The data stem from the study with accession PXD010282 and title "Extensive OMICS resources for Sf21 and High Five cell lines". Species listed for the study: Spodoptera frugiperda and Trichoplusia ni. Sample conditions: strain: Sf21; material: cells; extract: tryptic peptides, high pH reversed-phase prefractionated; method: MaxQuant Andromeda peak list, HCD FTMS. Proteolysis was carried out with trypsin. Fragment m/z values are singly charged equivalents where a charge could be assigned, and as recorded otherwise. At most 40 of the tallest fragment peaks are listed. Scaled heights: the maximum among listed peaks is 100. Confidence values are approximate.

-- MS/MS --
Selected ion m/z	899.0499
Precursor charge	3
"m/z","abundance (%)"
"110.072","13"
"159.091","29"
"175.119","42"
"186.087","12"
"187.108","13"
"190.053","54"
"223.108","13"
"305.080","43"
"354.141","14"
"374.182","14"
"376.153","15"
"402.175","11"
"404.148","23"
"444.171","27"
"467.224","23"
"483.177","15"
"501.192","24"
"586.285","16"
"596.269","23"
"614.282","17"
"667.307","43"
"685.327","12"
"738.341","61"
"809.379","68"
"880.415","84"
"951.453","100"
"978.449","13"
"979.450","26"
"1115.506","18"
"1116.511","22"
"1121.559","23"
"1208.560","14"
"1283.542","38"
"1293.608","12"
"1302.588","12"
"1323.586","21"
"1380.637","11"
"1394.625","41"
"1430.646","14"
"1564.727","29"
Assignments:
175.12	y1
186.09	int QG
354.14	b3-H2O
444.17	int PSSGD
467.22	y3
501.19	b4
596.27	y4
667.31	y5
738.34	y6
809.38	y7
880.42	y8
951.45	y9
1121.56	y11
1283.54	y25²⁺
1293.61	y13
1380.64	y14
1564.73	y16
Best match: ENQEDSNQGEPSSGDGLAAAAAEYER, 0.99
Mods: none
Elemental formula: C107H163N33O49
Monoisotopic mass: 2694.1277 Da
Mass error: +0.0 ppm
Explained intensity: 58%
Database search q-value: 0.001
Neutral mass: 2694.128 Da
Residues whose order the peaks leave open: N2-E4, D5-E10, P11-S12, G14-D15, G16-L17, Y24-E25